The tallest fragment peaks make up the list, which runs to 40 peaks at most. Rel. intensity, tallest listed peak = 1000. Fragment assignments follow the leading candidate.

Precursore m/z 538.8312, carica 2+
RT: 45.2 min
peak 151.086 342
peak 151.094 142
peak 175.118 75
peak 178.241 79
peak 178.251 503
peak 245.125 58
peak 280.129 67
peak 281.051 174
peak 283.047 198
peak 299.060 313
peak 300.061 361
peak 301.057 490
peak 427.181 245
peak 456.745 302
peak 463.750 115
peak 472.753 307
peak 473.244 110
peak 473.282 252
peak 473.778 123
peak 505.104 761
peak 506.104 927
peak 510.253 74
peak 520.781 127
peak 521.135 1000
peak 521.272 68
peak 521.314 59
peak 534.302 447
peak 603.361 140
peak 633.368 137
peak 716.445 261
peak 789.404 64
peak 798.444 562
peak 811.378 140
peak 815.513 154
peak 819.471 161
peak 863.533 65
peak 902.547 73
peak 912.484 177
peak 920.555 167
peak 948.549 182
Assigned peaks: 175.118 y1 +R, 863.533 y7, 920.555 y8 +G, 603.361 b5, 716.445 b6 +I, 815.513 b7 +V, 902.547 b8 +S, 245.125 y2-NH3
Match: RGYLIIVSR
Certainty: 90%
PTMs: none
Chemical formula: C49H85N15O12
Theoretical neutral mass: 1075.6502 Da
Share of listed intensity explained: 10%
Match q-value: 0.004
Measured neutral mass: 1075.648 Da

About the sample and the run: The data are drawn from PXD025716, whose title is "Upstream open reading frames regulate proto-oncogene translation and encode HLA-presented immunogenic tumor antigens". Material from Homo sapiens was analysed. The analysis was done without digesting the sample with a protease. Fragmentation by CID.